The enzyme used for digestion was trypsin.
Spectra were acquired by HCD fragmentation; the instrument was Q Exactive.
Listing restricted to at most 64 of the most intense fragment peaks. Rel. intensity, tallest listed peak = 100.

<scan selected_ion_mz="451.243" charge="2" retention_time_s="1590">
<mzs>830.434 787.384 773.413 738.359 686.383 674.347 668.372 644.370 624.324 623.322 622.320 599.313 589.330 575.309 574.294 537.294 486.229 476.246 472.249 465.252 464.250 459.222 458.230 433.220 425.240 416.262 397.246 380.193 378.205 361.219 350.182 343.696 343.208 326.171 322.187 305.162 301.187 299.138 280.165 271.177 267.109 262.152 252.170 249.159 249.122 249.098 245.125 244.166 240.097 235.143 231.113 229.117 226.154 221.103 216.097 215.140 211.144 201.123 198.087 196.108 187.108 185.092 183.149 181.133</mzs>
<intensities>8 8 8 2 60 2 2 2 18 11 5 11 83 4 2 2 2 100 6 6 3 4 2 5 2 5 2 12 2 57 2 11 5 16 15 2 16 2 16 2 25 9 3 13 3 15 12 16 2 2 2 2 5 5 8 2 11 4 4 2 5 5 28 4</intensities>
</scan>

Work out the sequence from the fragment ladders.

The precursor ion at m/z 451.243 carries charge 2+, so its neutral mass is 900.471 Da.

The y series is read from the C-terminus and starts from water plus a proton (19.018):
y2 262.152: +243.134 = a gap (could be D + K, or R + S, in either order)
y3 361.219: +99.067 = V
y4 476.246: +115.027 = D
y5 589.330: +113.084 = L/I
y6 686.383: +97.053 = P
y7 773.413: +87.030 = S
y8 830.434: +57.021 = G
Last y ion to whole peptide (MH+): 71.04 = A

Together the steps give AGSPLDV<gap 243.134>, with each open stretch written as its mass. Any L could be I.

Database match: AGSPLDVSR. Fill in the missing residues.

The gap of 243.134 is SR, calculated 243.133.
Its calculated mass is 900.466 Da, and the precursor gives 900.471.

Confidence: 99%
Annotation: 183.149 PL-CO internal; 185.092 SP internal; 187.108 VS internal; 198.087 b3-H2O; 201.123 LD-CO internal; 211.144 PL internal; 216.097 b3; 229.117 LD internal; 245.125 y2-NH3; 262.152 y2; 326.171 PLD internal; 343.208 y3-H2O; 343.696 y6²⁺; 361.219 y3; 378.205 y7-H2O²⁺; 425.240 PLDV internal; 458.230 y4-H2O; 459.222 y4-NH3; 476.246 y4; 589.330 y5; 622.320 b7-H2O; 668.372 y6-H2O; 686.383 y6; 773.413 y7; 830.434 y8